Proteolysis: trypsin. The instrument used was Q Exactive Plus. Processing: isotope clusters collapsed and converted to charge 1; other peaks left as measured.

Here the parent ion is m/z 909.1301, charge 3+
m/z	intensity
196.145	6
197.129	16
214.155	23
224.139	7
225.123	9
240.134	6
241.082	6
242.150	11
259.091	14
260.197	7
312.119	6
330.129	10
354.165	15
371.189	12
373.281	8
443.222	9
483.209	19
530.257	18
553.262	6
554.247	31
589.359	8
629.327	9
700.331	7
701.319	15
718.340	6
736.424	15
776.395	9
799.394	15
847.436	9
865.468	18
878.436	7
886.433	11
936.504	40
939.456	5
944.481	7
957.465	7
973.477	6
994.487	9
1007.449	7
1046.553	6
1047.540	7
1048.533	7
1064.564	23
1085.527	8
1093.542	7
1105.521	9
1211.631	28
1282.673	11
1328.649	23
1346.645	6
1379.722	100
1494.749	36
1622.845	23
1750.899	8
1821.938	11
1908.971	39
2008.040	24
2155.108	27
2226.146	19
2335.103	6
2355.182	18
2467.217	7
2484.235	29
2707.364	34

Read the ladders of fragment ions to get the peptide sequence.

The uncharged mass of the precursor at m/z 909.1301 (3+) is 2724.368 Da.

y series, read from the C-terminus, beginning at water plus a proton (19.018):
y2 260.197: +241.179 = a gap, perhaps K + L/I
y3 373.281: +113.084 = L/I
y5 589.359: +216.078 = a gap, perhaps D + T, or E + S
y6 736.424: +147.065 = F
y7 865.468: +129.044 = E
y8 936.504: +71.036 = A
y9 1064.564: +128.060 = Q
y10 1211.631: +147.067 = F
y11 1282.673: +71.042 = A
y12 1379.722: +97.049 = P
y13 1494.749: +115.027 = D
y14 1622.845: +128.096 = K
y15 1750.899: +128.054 = Q
y16 1821.938: +71.039 = A
y17 1908.971: +87.033 = S
y18 2008.040: +99.069 = V
y19 2155.108: +147.068 = F
y20 2226.146: +71.038 = A
y21 2355.182: +129.036 = E
y22 2484.235: +129.053 = E
Between the last y ion and the whole peptide (MH+): 241.14 = a gap, perhaps L/I + Q

b ladder from the N-terminus, baseline proton = 1.007:
b2 242.150: +241.143 = a gap, perhaps L/I + Q
b3 371.189: +129.039 = E
b? 718.340: +347.151 = an unread stretch

Reading, N- to C-terminus: [241.143]EEAFVSAQKDPAFQAEF[216.078]L[241.179] (unresolved stretches are given as masses). Leu and Ile weigh the same, so both are written L.

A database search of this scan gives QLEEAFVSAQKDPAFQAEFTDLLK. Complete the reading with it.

QL accounts for the 241.143 gap (calc. 241.143).
TD accounts for the 216.078 gap (calc. 216.075).
LK accounts for the 241.179 gap (calc. 241.179).
The peptide's calculated mass is 2724.365 Da.

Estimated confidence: 0.99
Assignments:
214.155,a2
224.139,b2-H2O
225.123,b2-NH3
241.082,int(EE-H2O)
242.150,b2
259.091,int(EE)
260.197,y2
312.119,int(EEA-H2O)
330.129,int(EEA)
354.165,b3-NH3
371.189,b3
373.281,y3
443.222,int(AQKD)
483.209,b4-NH3
553.262,b5-H2O
554.247,b5-NH3
589.359,y5
700.331,b6-H2O
701.319,b6-NH3
718.340,b6
736.424,y6
799.394,b7-H2O
865.468,y7
886.433,b8-H2O
936.504,y8
957.465,b9-H2O
1046.553,y9-H2O
1047.540,y9-NH3
1064.564,y9
1085.527,b10-H2O
1211.631,y10
1282.673,y11
1328.649,b12-H2O
1379.722,y12
1494.749,y13
1622.845,y14
1750.899,y15
1821.938,y16
1908.971,y17
2008.040,y18
2155.108,y19
2226.146,y20
2335.103,b21-H2O
2355.182,y21
2467.217,y22-NH3
2484.235,y22